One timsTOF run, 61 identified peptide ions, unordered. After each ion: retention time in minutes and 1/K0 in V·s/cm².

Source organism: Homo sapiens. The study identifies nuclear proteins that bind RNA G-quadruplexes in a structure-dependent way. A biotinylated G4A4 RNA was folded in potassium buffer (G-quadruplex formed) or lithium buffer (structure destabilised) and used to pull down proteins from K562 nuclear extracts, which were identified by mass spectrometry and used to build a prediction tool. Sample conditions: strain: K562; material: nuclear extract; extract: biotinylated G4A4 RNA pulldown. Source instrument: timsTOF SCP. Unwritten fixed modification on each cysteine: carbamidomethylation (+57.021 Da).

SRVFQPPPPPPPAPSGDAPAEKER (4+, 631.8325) RT 16.8 min; 1/K0 = 0.929
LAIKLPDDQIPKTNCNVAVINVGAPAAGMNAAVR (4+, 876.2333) RT 31.0 min; 1/K0 = 1.109
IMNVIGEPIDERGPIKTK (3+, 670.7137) RT 22.1 min; 1/K0 = 0.881
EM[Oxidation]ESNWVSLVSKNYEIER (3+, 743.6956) RT 32.7 min; 1/K0 = 0.916
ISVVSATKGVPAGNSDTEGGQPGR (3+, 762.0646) RT 16.8 min; 1/K0 = 0.883
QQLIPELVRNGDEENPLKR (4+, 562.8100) RT 26.7 min; 1/K0 = 0.825
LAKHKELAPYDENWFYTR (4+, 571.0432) RT 24.1 min; 1/K0 = 0.805
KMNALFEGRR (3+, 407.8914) RT 14.1 min; 1/K0 = 0.725
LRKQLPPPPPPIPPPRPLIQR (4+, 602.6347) RT 20.0 min; 1/K0 = 0.912
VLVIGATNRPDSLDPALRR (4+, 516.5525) RT 22.9 min; 1/K0 = 0.815
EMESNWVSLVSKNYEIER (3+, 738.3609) RT 34.4 min; 1/K0 = 0.861
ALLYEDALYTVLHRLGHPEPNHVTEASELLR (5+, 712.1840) RT 41.7 min; 1/K0 = 0.992
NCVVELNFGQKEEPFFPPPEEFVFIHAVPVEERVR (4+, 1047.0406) RT 41.4 min; 1/K0 = 1.037
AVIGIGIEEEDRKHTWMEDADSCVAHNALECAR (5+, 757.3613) RT 28.4 min; 1/K0 = 0.978
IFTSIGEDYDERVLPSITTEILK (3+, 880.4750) RT 40.6 min; 1/K0 = 0.999
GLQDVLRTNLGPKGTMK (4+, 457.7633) RT 24.7 min; 1/K0 = 0.810
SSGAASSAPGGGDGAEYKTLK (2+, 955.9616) RT 13.5 min; 1/K0 = 1.140
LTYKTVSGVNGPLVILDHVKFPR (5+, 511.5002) RT 33.8 min; 1/K0 = 0.819
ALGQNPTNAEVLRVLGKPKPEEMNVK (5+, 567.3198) RT 24.2 min; 1/K0 = 0.881
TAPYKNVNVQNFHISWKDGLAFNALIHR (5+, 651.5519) RT 33.3 min; 1/K0 = 0.897
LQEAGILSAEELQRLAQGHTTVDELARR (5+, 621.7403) RT 32.2 min; 1/K0 = 0.862
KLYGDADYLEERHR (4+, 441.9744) RT 16.1 min; 1/K0 = 0.711
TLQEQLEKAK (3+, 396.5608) RT 16.2 min; 1/K0 = 0.705
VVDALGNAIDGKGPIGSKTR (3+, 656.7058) RT 20.3 min; 1/K0 = 0.894
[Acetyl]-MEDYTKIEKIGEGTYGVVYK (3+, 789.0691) RT 33.5 min; 1/K0 = 0.963
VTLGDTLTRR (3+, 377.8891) RT 17.5 min; 1/K0 = 0.715
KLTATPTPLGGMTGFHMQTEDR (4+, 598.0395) RT 25.4 min; 1/K0 = 0.911
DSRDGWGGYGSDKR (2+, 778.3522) RT 13.9 min; 1/K0 = 1.017
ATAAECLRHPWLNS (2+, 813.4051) RT 22.6 min; 1/K0 = 1.051
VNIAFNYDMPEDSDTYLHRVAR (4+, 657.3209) RT 29.4 min; 1/K0 = 0.891
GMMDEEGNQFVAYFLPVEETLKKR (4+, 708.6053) RT 42.1 min; 1/K0 = 0.906
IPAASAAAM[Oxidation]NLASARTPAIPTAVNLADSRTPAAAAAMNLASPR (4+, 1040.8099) RT 33.4 min; 1/K0 = 1.251
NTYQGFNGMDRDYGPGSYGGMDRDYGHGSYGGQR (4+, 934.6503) RT 22.7 min; 1/K0 = 0.981
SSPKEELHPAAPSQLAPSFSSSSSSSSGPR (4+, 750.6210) RT 19.9 min; 1/K0 = 1.046
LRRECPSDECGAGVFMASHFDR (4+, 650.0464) RT 21.6 min; 1/K0 = 0.934
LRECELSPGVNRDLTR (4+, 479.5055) RT 16.7 min; 1/K0 = 0.781
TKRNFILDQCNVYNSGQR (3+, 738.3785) RT 19.3 min; 1/K0 = 0.890
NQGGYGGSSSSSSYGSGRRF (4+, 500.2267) RT 11.5 min; 1/K0 = 0.808
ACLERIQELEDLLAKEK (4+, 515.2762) RT 33.7 min; 1/K0 = 0.785
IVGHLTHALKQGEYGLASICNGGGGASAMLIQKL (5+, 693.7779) RT 32.2 min; 1/K0 = 0.968
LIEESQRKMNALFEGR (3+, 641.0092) RT 22.4 min; 1/K0 = 0.877
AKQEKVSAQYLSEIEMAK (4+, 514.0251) RT 22.8 min; 1/K0 = 0.798
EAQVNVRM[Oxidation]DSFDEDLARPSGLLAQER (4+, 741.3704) RT 27.5 min; 1/K0 = 0.940
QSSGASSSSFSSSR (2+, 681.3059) RT 9.6 min; 1/K0 = 0.926
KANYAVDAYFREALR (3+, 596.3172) RT 26.8 min; 1/K0 = 0.863
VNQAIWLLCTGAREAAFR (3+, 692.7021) RT 36.4 min; 1/K0 = 0.933
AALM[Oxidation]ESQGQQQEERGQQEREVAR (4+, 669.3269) RT 11.3 min; 1/K0 = 0.875
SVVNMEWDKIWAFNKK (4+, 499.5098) RT 34.0 min; 1/K0 = 0.780
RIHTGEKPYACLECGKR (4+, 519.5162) RT 11.0 min; 1/K0 = 0.832
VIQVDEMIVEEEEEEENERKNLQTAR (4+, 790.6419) RT 31.0 min; 1/K0 = 0.977
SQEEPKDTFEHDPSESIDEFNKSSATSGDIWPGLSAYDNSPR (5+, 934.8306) RT 31.6 min; 1/K0 = 1.106
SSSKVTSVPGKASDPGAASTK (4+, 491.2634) RT 8.6 min; 1/K0 = 0.812
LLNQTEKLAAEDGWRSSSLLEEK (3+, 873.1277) RT 27.6 min; 1/K0 = 1.100
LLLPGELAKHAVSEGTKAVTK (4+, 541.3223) RT 26.4 min; 1/K0 = 0.812
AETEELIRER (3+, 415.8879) RT 15.2 min; 1/K0 = 0.731
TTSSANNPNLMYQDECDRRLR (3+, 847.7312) RT 17.1 min; 1/K0 = 0.947
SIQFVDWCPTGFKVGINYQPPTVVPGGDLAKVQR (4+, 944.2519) RT 38.0 min; 1/K0 = 1.083
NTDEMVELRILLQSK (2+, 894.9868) RT 36.0 min; 1/K0 = 1.172
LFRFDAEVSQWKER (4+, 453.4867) RT 27.7 min; 1/K0 = 0.778
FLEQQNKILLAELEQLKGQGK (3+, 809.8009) RT 34.8 min; 1/K0 = 1.050
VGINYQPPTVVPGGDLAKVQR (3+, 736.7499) RT 26.6 min; 1/K0 = 0.892